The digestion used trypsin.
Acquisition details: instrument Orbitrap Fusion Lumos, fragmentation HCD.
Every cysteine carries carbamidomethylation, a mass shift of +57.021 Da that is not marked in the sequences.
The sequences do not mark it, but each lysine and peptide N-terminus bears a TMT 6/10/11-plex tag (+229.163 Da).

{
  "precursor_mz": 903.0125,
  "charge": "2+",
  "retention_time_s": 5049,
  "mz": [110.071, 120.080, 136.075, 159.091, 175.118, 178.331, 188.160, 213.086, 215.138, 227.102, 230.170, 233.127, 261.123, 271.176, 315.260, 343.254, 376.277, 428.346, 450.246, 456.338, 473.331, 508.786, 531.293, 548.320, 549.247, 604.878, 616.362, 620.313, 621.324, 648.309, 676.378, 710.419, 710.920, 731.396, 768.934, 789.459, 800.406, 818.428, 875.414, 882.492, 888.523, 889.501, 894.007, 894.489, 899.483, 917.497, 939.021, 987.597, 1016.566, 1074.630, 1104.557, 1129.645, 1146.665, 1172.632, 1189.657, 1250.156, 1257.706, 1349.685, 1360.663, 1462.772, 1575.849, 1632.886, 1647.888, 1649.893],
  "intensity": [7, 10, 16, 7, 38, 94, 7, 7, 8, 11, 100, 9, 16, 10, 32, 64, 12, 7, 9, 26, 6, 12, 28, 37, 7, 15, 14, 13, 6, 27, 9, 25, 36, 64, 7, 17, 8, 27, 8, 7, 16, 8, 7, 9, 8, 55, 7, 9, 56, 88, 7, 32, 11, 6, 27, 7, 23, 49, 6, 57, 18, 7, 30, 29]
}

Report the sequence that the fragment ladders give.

From precursor m/z 903.0125 and charge 2+, the neutral mass comes to 1804.010 Da.

Reading from the C-terminal end, the y series starts at water plus a proton (19.018):
y1 175.118: +156.100 = R
y? 548.320: +373.202 = a stretch of undetermined residues
y? 676.378: +128.058 = Q
y? 789.459: +113.081 = L/I
y? 888.523: +99.064 = V
y? 987.597: +99.074 = V
y? 1074.630: +87.033 = S
y? 1189.657: +115.027 = D
y? 1349.685: +160.028 = C(+57.02)
y? 1462.772: +113.087 = L/I
End of the y ladder to MH+: 342.25 = L/I with the terminal +229.16

b ions read from the N-terminal end; the starting point is a proton (1.007):
b1 343.254: +342.247 = L/I with the terminal +229.16
b2 456.338: +113.084 = L/I
b4 731.396: +275.058 = a gap that could be C(+57.02) + D
b5 818.428: +87.032 = S
b6 917.497: +99.069 = V
b7 1016.566: +99.069 = V
b8 1129.645: +113.079 = L/I
b9 1257.706: +128.061 = Q

Reading, N- to C-terminus: LLCDSVVLQ(373.202 Da)R (unresolved stretches are given as masses). Leu and Ile weigh the same, so both are written L.

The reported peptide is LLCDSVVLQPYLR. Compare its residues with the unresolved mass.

Gap 373.202 -> PYL (373.200)
The whole peptide comes to 1804.012 Da, against 1804.010 measured.

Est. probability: 0.99
Matched peaks: {"Imm-Y": 136.075, "y1": 175.118, "tag ion": 230.170, "int. PY-CO": 233.127, "int. PY": 261.123, "y2-NH3": 271.176, "a1": 315.260, "b1": 343.254, "a2": 428.346, "b2": 456.338, "y4-NH3": 531.293, "y4": 548.320, "y5": 676.378, "b4": 731.396, "y6": 789.459, "b5": 818.428, "y7": 888.523, "a6": 889.501, "precursor-H2O++": 894.007, "b6-H2O": 899.483, "b6": 917.497, "y8": 987.597, "b7": 1016.566, "y9": 1074.630, "b8": 1129.645, "y10-NH3": 1172.632, "y10": 1189.657, "b9": 1257.706, "y11": 1349.685, "y12": 1462.772}